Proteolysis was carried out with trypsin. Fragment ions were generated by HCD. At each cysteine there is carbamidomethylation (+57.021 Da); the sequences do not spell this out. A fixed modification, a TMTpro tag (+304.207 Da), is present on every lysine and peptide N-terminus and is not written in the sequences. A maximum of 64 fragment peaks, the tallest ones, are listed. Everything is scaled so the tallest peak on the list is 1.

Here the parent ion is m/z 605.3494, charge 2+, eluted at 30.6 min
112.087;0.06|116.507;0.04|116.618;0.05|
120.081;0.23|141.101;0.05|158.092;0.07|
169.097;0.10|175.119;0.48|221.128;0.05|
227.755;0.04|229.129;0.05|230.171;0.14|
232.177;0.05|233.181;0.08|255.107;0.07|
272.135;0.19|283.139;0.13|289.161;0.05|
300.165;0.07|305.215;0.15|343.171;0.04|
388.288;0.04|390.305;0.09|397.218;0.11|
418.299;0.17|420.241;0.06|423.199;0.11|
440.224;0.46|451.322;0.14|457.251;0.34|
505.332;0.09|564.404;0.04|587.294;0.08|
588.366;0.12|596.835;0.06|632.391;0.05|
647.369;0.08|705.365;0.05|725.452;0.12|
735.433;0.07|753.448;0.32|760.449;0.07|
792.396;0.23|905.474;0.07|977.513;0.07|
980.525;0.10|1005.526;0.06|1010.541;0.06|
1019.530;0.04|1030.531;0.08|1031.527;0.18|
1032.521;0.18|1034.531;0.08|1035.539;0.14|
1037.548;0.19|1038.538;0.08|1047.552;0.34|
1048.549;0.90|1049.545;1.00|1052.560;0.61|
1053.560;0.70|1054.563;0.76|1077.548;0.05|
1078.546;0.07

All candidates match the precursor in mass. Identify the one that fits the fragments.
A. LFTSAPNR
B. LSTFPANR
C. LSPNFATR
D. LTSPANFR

Which one? B, LSTFPANR.

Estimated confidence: 95%
Peak annotations:
m/z 175.119: y1+
m/z 440.224: y4-NH3+
m/z 457.251: y4+
m/z 753.448: b4+
m/z 120.081: Imm-F
m/z 792.396: y7+
m/z 272.135: y2-NH3+
m/z 418.299: b1+
m/z 305.215: whole tag
m/z 283.139: internal PAN
m/z 588.366: b3-H2O+
m/z 725.452: a4+
m/z 390.305: a1+
m/z 505.332: b2+
m/z 587.294: y5-NH3+
m/z 158.092: y1-NH3+
m/z 735.433: b4-H2O+
m/z 596.835: p-NH3++
m/z 112.087: Imm-R-NH3
m/z 705.365: y6+
m/z 289.161: y2+
m/z 229.129: y4++
m/z 343.171: y3-NH3+